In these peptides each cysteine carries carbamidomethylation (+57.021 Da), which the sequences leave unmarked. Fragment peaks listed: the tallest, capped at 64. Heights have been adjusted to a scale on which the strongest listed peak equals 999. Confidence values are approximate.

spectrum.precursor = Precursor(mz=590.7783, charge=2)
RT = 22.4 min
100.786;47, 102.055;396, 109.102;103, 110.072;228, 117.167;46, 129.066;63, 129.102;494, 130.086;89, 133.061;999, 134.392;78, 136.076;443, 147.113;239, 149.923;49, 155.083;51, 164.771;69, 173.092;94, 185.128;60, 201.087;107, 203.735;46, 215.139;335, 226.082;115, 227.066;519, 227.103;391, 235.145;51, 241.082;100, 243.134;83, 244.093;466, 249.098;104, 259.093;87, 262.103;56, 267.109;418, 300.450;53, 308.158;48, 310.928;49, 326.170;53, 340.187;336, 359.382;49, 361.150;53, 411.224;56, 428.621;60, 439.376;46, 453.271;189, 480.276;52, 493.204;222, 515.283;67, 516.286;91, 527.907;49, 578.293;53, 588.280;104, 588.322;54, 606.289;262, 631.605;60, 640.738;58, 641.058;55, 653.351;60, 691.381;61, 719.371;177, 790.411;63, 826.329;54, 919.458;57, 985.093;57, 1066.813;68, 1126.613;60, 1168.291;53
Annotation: 133.061: y1; 262.103: y2; 267.109: b2; 493.204: b4; 606.289: b5; 719.371: b6; 790.411: b7; 919.458: b8; 244.093: y2-H2O; 249.098: b2-H2O; 588.280: b5-H2O; 102.055: a1; 578.293: a5; 691.381: a6; 340.187: int(PEI); 453.271: int(PEIL); 653.351: int(PEILAE); 110.072: H immonium
Best hit: EHPEILAEEN
Probability correct: 0.99
Calculated mass: 1179.5408 Da | Explained intensity: 46% | Cleavages seen: 7 of 9 | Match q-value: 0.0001 | Protein: Probable tRNA(His) guanylyltransferase (Thg1l, Q9CY52) | Precursor neutral mass: 1179.542 Da

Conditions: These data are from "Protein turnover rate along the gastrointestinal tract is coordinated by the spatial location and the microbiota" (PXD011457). Organism: Mus musculus. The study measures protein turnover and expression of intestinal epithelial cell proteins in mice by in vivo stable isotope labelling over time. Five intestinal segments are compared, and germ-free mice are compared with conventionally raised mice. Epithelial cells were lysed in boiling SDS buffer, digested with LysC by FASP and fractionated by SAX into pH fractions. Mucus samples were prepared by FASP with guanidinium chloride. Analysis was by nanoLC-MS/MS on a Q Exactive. Experimental condition: fraction: SAX fraction pH 3. These are HCD spectra.